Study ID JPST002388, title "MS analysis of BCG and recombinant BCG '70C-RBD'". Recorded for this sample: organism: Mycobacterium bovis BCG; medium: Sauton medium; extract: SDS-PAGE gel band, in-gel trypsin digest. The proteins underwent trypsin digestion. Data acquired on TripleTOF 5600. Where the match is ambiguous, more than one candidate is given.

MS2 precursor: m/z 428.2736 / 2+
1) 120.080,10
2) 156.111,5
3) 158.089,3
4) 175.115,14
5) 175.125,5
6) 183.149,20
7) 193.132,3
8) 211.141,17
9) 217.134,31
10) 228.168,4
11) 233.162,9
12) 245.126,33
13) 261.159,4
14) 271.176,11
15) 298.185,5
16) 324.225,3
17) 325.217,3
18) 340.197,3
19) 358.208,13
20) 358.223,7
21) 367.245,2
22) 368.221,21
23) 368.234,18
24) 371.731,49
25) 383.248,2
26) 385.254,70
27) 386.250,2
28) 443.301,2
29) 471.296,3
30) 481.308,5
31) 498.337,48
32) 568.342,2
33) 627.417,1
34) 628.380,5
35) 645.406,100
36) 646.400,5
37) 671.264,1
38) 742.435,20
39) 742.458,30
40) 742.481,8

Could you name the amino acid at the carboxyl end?
That is arginine (R).

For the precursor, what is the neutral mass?
It comes to 854.533 Da, via (m/z − 1.00728) × 2.

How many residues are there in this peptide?
Its length is 7 residues.

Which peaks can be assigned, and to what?
- y1, 175.115
- y3, 385.254
- y4, 498.337
- y5, 645.406
- y6, 742.458
- y6²⁺, 371.731
- b2, 211.141
- b3, 358.208
- b4, 471.296
- b5, 568.342
- y1-NH3, 158.089
- y2-NH3, 271.176
- y3-H2O, 367.245
- y3-NH3, 368.234
- y4-NH3, 481.308
- y5-NH3, 628.380
- b2-H2O, 193.132
- b3-H2O, 340.197
- a2, 183.149
- a4, 443.301
- internal-PF-CO, 217.134
- internal-FL-CO, 233.162
- internal-PF, 245.126
- internal-FL, 261.159
- internal-LPI, 324.225
- imm. F, 120.080
- y5+i, 646.400

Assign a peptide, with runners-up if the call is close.
- LPFLPIR, 99%

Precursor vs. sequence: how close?
m/z (calc) = 428.2762; error = -6.0 ppm.

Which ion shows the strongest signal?
For m/z 645.406, the assignment is y5: the last 5 residues (FLPIR), charge 1+.

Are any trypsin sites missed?
Missed sites: 0.

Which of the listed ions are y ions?
y1, y3, y4, y5 and y6.